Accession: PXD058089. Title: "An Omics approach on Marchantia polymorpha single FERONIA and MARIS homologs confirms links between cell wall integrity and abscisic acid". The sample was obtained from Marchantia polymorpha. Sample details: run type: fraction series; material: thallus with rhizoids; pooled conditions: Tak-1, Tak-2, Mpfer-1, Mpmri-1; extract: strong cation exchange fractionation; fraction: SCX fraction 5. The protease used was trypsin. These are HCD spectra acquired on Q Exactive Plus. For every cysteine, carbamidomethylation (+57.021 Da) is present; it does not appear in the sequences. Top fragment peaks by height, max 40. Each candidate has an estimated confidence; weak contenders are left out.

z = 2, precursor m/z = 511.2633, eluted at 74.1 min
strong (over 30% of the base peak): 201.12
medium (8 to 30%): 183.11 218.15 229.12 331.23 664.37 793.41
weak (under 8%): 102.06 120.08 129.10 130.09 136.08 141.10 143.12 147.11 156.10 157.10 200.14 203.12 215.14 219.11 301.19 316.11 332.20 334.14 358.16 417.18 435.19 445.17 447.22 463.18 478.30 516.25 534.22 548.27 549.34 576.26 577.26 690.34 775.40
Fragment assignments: 147.11 (y1); 218.15 (y2); 331.23 (y3); 478.30 (y4); 549.34 (y5); 664.37 (y6); 793.41 (y7); 229.12 (b2); 358.16 (b3); 129.10 (y1-H2O); 130.09 (y1-NH3); 200.14 (y2-H2O); 775.40 (y7-H2O); 201.12 (a2); 219.11 (AF internal); 316.11 (EDA internal); 332.20 (AFI internal); 334.14 (DAF internal); 447.22 (DAFI internal); 463.18 (EDAF internal); 102.06 (imm. E); 120.08 (imm. F)
Likeliest peptide: DLEDAFIAK (prob. 0.99)
PTMs: none; Molecular formula: C46H72N10O16; Calculated mass: 1020.5128 Da; Backbone bonds with an ion: 7 of 8; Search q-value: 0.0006; From protein: 4-coumarate--CoA ligase (AXG93_1953s1040, A0A176VST6); Protein positions: 328-336; Residues whose order the peaks leave open: D1-L2